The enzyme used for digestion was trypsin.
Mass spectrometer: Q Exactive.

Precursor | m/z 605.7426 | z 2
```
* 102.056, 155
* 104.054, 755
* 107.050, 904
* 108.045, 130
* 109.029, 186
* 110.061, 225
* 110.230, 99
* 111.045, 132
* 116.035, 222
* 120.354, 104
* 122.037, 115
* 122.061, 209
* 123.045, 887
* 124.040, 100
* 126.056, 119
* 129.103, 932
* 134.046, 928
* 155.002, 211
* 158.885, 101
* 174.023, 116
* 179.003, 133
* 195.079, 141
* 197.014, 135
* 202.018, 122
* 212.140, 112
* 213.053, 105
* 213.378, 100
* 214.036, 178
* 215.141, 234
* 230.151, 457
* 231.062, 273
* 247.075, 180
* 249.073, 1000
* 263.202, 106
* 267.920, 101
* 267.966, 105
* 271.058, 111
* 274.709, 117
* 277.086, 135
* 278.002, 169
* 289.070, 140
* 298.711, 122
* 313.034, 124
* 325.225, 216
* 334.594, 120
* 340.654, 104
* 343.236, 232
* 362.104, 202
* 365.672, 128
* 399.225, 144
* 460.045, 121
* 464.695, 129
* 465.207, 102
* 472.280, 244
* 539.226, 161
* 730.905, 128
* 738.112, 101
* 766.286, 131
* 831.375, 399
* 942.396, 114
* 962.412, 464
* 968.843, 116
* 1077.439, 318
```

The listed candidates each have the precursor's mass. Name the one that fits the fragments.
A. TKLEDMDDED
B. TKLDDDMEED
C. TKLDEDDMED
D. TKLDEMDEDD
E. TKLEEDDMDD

E

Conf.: very high, 99%
Labelled peaks:
ion	m/z
y1	134.05
y2	249.07
b2	230.15
b3	343.24
b4	472.28
b7	831.38
b8	962.41
b9	1077.44
b9++	539.23
y1-H2O	116.04
y2-H2O	231.06
y3-H2O	362.10
b2-H2O	212.14
b3-H2O	325.23
int DM	247.08
immonium E	102.06
immonium M	104.05